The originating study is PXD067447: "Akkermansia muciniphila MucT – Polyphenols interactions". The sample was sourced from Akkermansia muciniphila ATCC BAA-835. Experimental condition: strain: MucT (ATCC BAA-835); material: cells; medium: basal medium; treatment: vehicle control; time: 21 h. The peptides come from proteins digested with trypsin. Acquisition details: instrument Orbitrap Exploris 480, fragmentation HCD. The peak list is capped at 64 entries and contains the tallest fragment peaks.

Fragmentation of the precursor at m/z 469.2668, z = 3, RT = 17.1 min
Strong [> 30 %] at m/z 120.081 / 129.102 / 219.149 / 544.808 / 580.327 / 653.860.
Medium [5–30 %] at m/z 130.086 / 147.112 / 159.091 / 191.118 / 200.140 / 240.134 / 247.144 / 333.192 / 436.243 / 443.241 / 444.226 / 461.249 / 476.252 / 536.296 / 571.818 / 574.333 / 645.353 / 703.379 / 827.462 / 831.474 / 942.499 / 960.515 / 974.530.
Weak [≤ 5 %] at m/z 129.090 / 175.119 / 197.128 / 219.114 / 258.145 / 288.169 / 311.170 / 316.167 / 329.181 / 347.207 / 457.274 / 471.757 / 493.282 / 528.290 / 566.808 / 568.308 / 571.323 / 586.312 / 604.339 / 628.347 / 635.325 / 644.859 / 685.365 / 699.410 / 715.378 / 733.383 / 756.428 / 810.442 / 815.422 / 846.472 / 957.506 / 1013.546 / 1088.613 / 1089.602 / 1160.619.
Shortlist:
1. VFAKEKEIQWK: 99%
Modifications: none
Chemical formula: C67H104N16O17
Theoretical neutral mass: 1404.7765 Da
Error: +1.4 ppm
Bonds covered: 10 of 10
From protein: Rubrerythrin (Amuc_2072, B2UPB0)
Assignments: y1 at 147.112, y2 at 333.192, y3 at 461.249, y4 at 574.333, y5 at 703.379, y6 at 831.474, y7 at 960.515, y8 at 1088.613, y8^2 at 544.808, y9^2 at 580.327, y10^2 at 653.860, y10^3 at 436.243, b2 at 247.144, y1-H2O at 129.102, y1-NH3 at 130.086, y2-NH3 at 316.167, y3-H2O at 443.241, y3-NH3 at 444.226, y5-H2O at 685.365, y7-H2O at 942.499, y7-H2O^2 at 471.757, y8-NH3^2 at 536.296, y9-H2O^2 at 571.323, y9-NH3^2 at 571.818, y10-H2O^2 at 644.859, y10-NH3^2 at 645.353, b7-NH3 at 815.422, a2 at 219.149, internal FA-CO at 191.118, internal AK at 200.140, internal FA at 219.114, internal KE-H2O at 240.134, internal KE at 258.145, internal AKE-H2O at 311.170, internal AKE at 329.181, internal FAK at 347.207, internal AKEK at 457.274, internal FAKE at 476.252, imm F at 120.081, imm W at 159.091